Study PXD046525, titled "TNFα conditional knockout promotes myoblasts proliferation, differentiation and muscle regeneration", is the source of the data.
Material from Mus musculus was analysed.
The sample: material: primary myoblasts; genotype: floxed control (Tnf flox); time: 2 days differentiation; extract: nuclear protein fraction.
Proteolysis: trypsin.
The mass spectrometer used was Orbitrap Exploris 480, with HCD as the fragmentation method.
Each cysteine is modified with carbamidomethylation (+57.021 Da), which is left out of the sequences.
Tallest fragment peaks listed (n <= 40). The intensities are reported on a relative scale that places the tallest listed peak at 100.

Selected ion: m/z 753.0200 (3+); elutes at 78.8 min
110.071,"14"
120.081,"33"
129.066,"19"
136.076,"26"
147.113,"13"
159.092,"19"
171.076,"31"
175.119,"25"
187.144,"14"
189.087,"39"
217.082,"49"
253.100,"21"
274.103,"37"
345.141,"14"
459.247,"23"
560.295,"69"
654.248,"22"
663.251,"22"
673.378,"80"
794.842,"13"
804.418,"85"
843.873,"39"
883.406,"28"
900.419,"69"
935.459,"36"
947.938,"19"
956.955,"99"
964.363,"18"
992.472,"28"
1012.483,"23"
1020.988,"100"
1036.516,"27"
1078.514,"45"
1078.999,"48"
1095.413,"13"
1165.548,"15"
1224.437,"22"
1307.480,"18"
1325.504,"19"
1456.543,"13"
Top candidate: TDGALLVNAMFFKPHWDEK, carrying a calcium ion in place of two protons (+37.947 Da) at an undetermined site
Confidence: 0.40
Other contenders: another sequence or form - 0.60
Measured neutral mass: 2256.038 Da
Fragment assignments: 1020.99 is y17^2, 956.96 is y15^2, 900.42 is y14^2, 217.08 is b2, 843.87 is y13^2, 189.09 is a2, 274.10 is b3, 120.08 is imm. F, 992.47 is y16^2, 1012.48 is y17-NH3^2, 159.09 is imm. W, 129.07 is GA internal, 345.14 is b4, 110.07 is imm. H, 147.11 is y1